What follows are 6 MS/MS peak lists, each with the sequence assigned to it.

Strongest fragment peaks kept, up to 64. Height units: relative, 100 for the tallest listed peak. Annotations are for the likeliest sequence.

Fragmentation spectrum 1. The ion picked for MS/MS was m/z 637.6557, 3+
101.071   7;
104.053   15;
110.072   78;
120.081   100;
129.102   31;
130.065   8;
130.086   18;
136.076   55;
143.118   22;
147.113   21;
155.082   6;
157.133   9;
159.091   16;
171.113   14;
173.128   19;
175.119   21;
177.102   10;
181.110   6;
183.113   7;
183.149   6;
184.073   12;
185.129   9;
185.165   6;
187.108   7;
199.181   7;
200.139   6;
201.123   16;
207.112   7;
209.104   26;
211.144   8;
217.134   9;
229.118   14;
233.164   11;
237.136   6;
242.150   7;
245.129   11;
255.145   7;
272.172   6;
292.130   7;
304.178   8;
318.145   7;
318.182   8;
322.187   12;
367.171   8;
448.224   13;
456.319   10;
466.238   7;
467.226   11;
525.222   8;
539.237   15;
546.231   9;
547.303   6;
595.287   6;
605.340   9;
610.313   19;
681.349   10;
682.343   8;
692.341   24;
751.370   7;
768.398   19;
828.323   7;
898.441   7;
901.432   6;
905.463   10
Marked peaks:
| m/z | ion |
|---|---|
| 147.11 | y1 +K |
| 448.22 | y3 +WD |
| 595.29 | y4 +F |
| 692.34 | y5 +P |
| 367.17 | b4 |
| 466.24 | b5 +V |
| 751.37 | b8 +GLD |
| 898.44 | b9 +F |
| 610.31 | b12^2 +LAH |
| 129.10 | y1-18 |
| 130.09 | y1-17 |
| 101.07 | a2 |
| 322.19 | int LAH |
| 546.23 | int PFWD |
| 110.07 | immonium H |
| 120.08 | immonium F |
| 159.09 | immonium W |
Interpretation: GATHVGLDFLAHPFWDK
Assignment confidence: almost certain, 99%
Lower-ranked matches: n/a
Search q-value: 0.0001

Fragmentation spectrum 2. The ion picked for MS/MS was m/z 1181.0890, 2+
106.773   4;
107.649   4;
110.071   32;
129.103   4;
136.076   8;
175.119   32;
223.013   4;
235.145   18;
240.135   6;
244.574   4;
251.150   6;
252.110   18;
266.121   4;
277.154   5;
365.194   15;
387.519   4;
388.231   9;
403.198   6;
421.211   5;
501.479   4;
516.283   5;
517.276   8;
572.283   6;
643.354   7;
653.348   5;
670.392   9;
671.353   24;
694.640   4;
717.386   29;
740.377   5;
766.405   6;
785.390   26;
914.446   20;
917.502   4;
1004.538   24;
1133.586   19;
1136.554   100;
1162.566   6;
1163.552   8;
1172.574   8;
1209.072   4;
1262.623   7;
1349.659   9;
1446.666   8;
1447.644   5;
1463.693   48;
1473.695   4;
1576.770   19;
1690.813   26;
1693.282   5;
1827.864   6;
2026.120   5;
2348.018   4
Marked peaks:
| m/z | ion |
|---|---|
| 175.12 | y1 +R |
| 388.23 | y3 +NV |
| 517.28 | y4 +E |
| 717.39 | y6 +SL |
| 917.50 | y8 +TV |
| 1004.54 | y9 +S |
| 1133.59 | y10 +E |
| 1262.62 | y11 +E |
| 1349.66 | y12 +S |
| 1463.69 | y13 +N |
| 1576.77 | y14 +I |
| 1690.81 | y15 +N |
| 1827.86 | y16 +H |
| 914.45 | y16^2 |
| 421.21 | b4 |
| 671.35 | b6 +LH |
| 785.39 | b7 +N |
| 1446.67 | y13-17 |
| 403.20 | b4-18 |
| 516.28 | b5-18 |
| 653.35 | b6-18 |
| 235.15 | a2 |
| 643.35 | a6 |
| 1172.57 | parent-17^2 |
| 251.15 | int LH |
| 252.11 | int HN |
| 365.19 | int LHN |
| 110.07 | immonium H |
| 136.08 | immonium Y |
Interpretation: YVGTLHNINSEESTVSLENVR
Assignment confidence: almost certain, 99%
Lower-ranked matches: n/a
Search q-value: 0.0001

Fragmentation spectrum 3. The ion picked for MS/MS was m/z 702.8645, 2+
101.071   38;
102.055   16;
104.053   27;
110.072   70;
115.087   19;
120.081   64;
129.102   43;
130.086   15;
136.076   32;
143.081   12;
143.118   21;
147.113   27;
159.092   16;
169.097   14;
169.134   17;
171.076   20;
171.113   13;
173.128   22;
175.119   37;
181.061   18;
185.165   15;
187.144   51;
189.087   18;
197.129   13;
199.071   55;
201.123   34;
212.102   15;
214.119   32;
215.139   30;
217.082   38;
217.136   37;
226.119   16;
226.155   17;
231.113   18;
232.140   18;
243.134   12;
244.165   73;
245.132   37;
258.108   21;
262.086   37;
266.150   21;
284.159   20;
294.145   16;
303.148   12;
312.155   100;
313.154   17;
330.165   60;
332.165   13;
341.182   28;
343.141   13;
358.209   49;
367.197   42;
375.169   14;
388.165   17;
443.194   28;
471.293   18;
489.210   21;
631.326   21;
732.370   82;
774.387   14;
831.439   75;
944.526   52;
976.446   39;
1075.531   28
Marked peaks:
| m/z | ion |
|---|---|
| 147.11 | y1 +K |
| 244.17 | y2 +P |
| 358.21 | y3 +N |
| 471.29 | y4 +L |
| 631.33 | y5 +C[Carbamidomethyl] |
| 732.37 | y6 +T |
| 831.44 | y7 +V |
| 944.53 | y8 +L |
| 217.08 | b2 +ES |
| 330.17 | b3 +L |
| 129.10 | y1-18 |
| 130.09 | y1-17 |
| 226.16 | y2-18 |
| 341.18 | y3-17 |
| 199.07 | b2-18 |
| 312.16 | b3-18 |
| 443.19 | b4-18 |
| 102.06 | a1 |
| 189.09 | a2 |
| 173.13 | int SL-28 |
| 201.12 | int SL |
| 212.10 | int NP |
| 217.14 | int LM-28 |
| 245.13 | int LM |
| 262.09 | int TC[Carbamidomethyl] |
| 332.17 | int SLM |
| 375.17 | int TC[Carbamidomethyl]L |
| 388.17 | int C[Carbamidomethyl]LN |
| 489.21 | int TC[Carbamidomethyl]LN |
| 104.05 | immonium M |
Interpretation: ESLMLVTC[Carbamidomethyl]LNPK
Assignment confidence: almost certain, 99%
Lower-ranked matches: n/a
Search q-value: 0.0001

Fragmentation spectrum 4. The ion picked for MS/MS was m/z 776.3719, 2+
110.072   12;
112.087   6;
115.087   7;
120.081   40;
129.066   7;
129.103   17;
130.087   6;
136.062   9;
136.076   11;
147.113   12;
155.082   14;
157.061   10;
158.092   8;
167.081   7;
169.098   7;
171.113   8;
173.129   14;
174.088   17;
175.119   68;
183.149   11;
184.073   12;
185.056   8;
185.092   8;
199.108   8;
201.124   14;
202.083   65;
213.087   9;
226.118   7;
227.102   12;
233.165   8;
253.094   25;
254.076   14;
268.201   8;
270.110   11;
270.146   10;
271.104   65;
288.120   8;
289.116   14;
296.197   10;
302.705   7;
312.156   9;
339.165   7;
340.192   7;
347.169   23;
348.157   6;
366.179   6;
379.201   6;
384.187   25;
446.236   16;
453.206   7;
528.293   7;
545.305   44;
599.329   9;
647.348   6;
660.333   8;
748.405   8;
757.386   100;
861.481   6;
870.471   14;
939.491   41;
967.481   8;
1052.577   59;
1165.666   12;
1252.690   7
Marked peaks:
| m/z | ion |
|---|---|
| 175.12 | y1 +R |
| 347.17 | y3 +GD |
| 446.24 | y4 +V |
| 545.31 | y5 +V |
| 660.33 | y6 +D |
| 757.39 | y7 +P |
| 379.20 | y7^2 |
| 870.47 | y8 +L |
| 202.08 | b2 +NS |
| 289.12 | b3 +S |
| 158.09 | y1-17 |
| 939.49 | y9-98 |
| 1052.58 | y10-98 |
| 1165.67 | y11-98 |
| 1252.69 | y12-98 |
| 184.07 | b2-18 |
| 185.06 | b2-17 |
| 271.10 | b3-18 |
| 384.19 | b4-18 |
| 174.09 | a2 |
| 173.13 | int SL-28 |
| 185.09 | int PD-28 |
| 201.12 | int SL |
| 213.09 | int PD |
| 312.16 | int PDV |
| 112.09 | immonium R-17 |
Interpretation: NSSLLS[Phospho]LPDVVGDR
Assignment confidence: almost certain, 99%
Lower-ranked matches: n/a
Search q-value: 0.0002

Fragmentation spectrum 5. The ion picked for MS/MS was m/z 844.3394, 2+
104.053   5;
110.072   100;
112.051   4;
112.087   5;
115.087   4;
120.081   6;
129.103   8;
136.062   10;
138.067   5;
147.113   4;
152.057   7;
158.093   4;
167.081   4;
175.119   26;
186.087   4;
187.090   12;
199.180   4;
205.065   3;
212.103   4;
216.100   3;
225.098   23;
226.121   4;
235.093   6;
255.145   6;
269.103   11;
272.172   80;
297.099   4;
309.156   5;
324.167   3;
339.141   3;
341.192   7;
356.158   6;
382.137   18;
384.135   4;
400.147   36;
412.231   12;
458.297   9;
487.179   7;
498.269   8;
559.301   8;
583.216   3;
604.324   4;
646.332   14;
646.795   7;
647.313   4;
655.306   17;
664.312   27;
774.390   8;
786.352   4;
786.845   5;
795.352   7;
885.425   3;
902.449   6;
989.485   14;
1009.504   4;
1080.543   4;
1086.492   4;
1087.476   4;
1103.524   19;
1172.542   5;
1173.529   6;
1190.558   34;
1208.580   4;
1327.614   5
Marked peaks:
| m/z | ion |
|---|---|
| 175.12 | y1 +R |
| 272.17 | y2 +P |
| 400.15 | b3 +MMH |
| 487.18 | b4 +S |
| 158.09 | y1-17 |
| 255.15 | y2-17 |
| 341.19 | y3-98 |
| 412.23 | y4-98 |
| 559.30 | y5-98 |
| 646.33 | y6-98 |
| 774.39 | y7-98 |
| 902.45 | y8-98 |
| 989.49 | y9-98 |
| 1103.52 | y10-98 |
| 1190.56 | y11-98 |
| 1327.61 | y12-98 |
| 664.31 | y12-98^2 |
| 382.14 | b3-18 |
| 583.22 | b5-18 |
| 235.09 | a2 |
| 795.35 | parent-98^2 |
| 216.10 | int SQ |
| 225.10 | int HS |
| 339.14 | int HSN |
| 104.05 | immonium M |
| 110.07 | immonium H |
| 112.09 | immonium R-17 |
| 120.08 | immonium F |
Interpretation: MMHSNSQQSFAS[Phospho]PR
Assignment confidence: almost certain, 99%
Lower-ranked matches: n/a
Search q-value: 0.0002

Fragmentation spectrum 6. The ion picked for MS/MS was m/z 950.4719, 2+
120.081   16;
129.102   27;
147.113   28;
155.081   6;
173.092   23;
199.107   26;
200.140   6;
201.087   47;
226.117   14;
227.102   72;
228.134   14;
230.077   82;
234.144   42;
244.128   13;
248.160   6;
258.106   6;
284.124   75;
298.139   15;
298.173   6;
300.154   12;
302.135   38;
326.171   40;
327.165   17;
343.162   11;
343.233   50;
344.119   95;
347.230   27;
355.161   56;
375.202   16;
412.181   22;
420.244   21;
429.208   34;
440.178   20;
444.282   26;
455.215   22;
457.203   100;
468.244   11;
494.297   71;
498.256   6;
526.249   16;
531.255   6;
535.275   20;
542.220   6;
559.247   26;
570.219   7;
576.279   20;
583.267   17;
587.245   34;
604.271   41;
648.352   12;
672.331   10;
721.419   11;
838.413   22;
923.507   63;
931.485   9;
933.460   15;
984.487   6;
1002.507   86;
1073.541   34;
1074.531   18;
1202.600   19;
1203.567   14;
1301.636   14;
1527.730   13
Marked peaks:
| m/z | ion |
|---|---|
| 147.11 | y1 +K |
| 248.16 | y2 +T |
| 420.24 | y4 +TA |
| 535.28 | y5 +D |
| 648.35 | y6 +I |
| 1002.51 | y9 +PQE |
| 1073.54 | y10 +A |
| 1202.60 | y11 +E |
| 1301.64 | y12 +V |
| 1527.73 | y14 +PE |
| 201.09 | b2 +AE |
| 302.14 | b3 +T |
| 129.10 | y1-18 |
| 984.49 | y9-18 |
| 284.12 | b3-18 |
| 355.16 | b4-18 |
| 173.09 | a2 |
| 298.14 | int APE |
| 300.15 | int VEA |
| 326.17 | int PEV |
| 455.22 | int PEVE |
| 468.24 | int PQEI |
| 526.25 | int PEVEA |
| 583.27 | int PQEID |
Interpretation: AETAPEVEAPQEIDTATK
Assignment confidence: highly likely, 90%
Lower-ranked matches: n/a
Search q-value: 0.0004

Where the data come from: Origin (species): Neurospora crassa. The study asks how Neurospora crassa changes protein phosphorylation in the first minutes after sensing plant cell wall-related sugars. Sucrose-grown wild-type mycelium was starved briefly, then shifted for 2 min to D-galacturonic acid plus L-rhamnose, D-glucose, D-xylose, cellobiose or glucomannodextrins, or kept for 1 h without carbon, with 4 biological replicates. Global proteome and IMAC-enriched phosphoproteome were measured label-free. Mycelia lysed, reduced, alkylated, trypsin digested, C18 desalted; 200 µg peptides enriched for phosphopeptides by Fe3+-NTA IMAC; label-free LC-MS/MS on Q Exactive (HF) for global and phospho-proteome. enzyme=trypsin.